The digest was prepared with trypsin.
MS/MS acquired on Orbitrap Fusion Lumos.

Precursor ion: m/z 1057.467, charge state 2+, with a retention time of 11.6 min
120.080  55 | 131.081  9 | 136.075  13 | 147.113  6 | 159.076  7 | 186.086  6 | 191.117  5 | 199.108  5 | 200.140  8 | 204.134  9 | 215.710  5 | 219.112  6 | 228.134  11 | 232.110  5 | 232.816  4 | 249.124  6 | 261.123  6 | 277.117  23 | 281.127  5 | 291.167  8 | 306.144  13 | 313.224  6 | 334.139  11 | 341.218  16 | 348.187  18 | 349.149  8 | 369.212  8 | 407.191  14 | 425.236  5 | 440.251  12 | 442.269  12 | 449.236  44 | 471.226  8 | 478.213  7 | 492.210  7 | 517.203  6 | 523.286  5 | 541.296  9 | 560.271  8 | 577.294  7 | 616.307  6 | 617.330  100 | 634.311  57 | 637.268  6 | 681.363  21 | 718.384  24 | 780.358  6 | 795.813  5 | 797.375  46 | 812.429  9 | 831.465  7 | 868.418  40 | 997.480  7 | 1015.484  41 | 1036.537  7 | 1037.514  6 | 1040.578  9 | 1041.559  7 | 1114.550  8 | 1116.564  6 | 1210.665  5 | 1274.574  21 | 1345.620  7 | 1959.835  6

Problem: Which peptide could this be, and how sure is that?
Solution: SAFEGYNAC[+57.0215]VFAYGQTGSGK
Conf.: very strong, 99%

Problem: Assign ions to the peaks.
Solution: 147.113 -> y1, 204.134 -> y2, 291.167 -> y3, 348.187 -> y4, 449.236 -> y5, 577.294 -> y6, 634.311 -> y7, 797.375 -> y8, 868.418 -> y9, 1015.484 -> y10, 1114.550 -> y11, 1274.574 -> y12, 1345.620 -> y13, 159.076 -> b2, 306.144 -> b3, 492.210 -> b5, 560.271 -> y6-NH3, 616.307 -> y7-H2O, 780.358 -> y8-NH3, 997.480 -> y10-H2O, 637.268 -> b6-H2O, 131.081 -> a2, 186.086 -> int. NA, 191.117 -> int. AF-CO, 219.112 -> int. AF, 249.124 -> int. FE-CO, 277.117 -> int. FE, 334.139 -> int. FEG, 349.149 -> int. YNA, 478.213 -> int. AC[+57.0215]VF, 120.080 -> immonium F, 136.075 -> immonium Y

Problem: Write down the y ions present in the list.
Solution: y1, y2, y3, y4, y5, y6, y7, y8, y9, y10, y11, y12 and y13.

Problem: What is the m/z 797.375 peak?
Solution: The ion at m/z 797.375 is y8, corresponding to the last 8 residues (YGQTGSGK), charge 1+.

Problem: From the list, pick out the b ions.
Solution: b2, b3 and b5.